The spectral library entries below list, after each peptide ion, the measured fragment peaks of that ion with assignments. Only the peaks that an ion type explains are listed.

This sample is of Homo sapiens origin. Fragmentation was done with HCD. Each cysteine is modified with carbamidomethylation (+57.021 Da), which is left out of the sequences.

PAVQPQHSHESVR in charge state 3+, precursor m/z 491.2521
110.0713 518 Imm-H
141.1022 862 a2
169.0971 999 b2
175.1190 780 y1
226.1184 192 internal QP
228.1347 178 internal VQ
257.1606 222 y2-NH3
268.1657 214 b3
361.2185 318 y3
426.2089 357 y7++
481.7247 236 y8-NH3++
529.7573 262 y9-H2O++
538.7650 420 y9++
593.7869 322 y10-H2O++
594.2836 468 y10-NH3++
627.3168 274 y5
714.3525 553 y6
851.4118 764 y7
1076.5226 834 y9
Confidence: high

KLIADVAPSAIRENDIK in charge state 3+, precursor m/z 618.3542
129.1023 999 y1-H2O
130.0863 106 y1-NH3
147.1126 258 y1
224.1753 76 b2-H2O
225.1591 65 b2-NH3
242.1861 195 b2
260.1966 564 y2
286.1396 108 internal ADV
300.1551 88 internal IAD
337.2588 75 b3-H2O
355.2697 90 b3
357.1758 72 internal ADVA
537.9580 126 y15+++
541.3345 61 b5
571.8108 170 y10++
607.3297 89 y11++
612.6788 67 precursor-NH3+++
656.8643 98 y12++
657.3649 108 y12++ iso1
711.4363 80 b7
714.3771 105 y13++
749.8950 240 y14++
750.3967 280 y14++ iso1
797.4321 351 b15++
797.9329 388 b15++ iso1
806.4346 626 y15++
806.9357 738 y15++ iso1
862.9796 144 y16++
863.4790 173 y16++ iso1
1142.6169 317 y10
1213.6534 80 y11
Confidence: high